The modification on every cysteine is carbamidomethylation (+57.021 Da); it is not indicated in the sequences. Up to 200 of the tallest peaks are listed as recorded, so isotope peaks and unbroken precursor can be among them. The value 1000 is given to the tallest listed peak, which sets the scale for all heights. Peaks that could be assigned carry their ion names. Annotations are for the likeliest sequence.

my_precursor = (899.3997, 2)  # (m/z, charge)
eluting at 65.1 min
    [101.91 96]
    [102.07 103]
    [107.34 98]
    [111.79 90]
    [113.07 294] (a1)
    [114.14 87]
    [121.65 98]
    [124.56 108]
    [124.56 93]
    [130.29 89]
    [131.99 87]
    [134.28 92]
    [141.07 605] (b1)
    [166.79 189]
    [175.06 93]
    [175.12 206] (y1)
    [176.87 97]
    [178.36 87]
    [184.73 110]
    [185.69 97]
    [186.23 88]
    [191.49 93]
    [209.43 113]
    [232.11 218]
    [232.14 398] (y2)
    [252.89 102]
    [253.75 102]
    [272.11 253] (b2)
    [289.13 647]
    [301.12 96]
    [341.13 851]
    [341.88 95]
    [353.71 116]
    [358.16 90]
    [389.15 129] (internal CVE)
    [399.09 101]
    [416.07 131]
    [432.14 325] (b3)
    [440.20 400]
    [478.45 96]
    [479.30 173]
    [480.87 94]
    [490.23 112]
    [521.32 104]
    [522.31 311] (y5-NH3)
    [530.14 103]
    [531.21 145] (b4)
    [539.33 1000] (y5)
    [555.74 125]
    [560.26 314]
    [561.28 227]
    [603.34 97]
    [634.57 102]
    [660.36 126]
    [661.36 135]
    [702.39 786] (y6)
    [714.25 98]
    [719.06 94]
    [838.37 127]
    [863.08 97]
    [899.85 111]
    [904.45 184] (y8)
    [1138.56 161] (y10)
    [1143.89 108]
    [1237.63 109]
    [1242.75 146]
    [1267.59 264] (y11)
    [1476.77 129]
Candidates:
  [Carbamyl]-PMCVESFSDYPPLGR	very high, 99%
Mods: carbamylation on the N-terminus
Error: -0.7 ppm
Measured neutral mass: 1796.785 Da
Stretches of unproven order: S6-F7, S8-D9, P11-L13

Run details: The sample comes from Homo sapiens. Conditions of this sample: clinical group: histologically normal; time: adult; material: monocytes; extract: basic reversed-phase peptide fractionation; method: basic reversed-phase fractionation, LTQ Orbitrap Velos; fraction: 13. Proteolysis was carried out with trypsin. Peptides were fragmented with HCD.